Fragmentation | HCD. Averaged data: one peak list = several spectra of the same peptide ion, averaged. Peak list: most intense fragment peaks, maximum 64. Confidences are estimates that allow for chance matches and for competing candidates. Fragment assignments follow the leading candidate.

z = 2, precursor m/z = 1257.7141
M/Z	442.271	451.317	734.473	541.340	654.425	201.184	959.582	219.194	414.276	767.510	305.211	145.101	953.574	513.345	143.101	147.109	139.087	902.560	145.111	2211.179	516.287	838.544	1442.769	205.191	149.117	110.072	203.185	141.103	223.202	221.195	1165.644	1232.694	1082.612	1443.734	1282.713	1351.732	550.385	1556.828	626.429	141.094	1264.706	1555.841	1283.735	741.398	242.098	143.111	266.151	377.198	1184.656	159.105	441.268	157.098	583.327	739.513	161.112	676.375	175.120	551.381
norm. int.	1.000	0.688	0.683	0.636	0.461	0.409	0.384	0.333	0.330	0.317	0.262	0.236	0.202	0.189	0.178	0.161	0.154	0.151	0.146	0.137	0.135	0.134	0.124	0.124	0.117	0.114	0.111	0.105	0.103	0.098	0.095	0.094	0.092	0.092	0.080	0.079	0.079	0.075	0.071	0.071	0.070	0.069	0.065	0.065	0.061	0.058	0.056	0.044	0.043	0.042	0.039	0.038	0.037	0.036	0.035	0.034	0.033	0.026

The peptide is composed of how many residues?
A total of 18 residues.

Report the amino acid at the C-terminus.
Lysine [K].

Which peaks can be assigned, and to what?
451.317: y1, 550.385: y2, 734.473: y4, 902.560: y6, 959.582: y7, 1232.694: y9, 442.271: b1, 541.340: b2, 654.425: b3, 767.510: b4, 838.544: b5, 953.574: b6, 1082.612: b7, 1442.769: b10, 1555.841: b11, 1165.644: b8-H2O, 1264.706: b9-H2O, 414.276: a1, 513.345: a2, 626.429: a3, 739.513: a4, 266.151: int. PAP, 110.072: immonium H, 305.211: cleaved tag, 551.381: y2 M+1, 1556.828: b11 M+1

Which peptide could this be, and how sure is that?
(+304.21)-HVLLADETVC(+57.02)IGPAPSVK(+304.21) - 0.99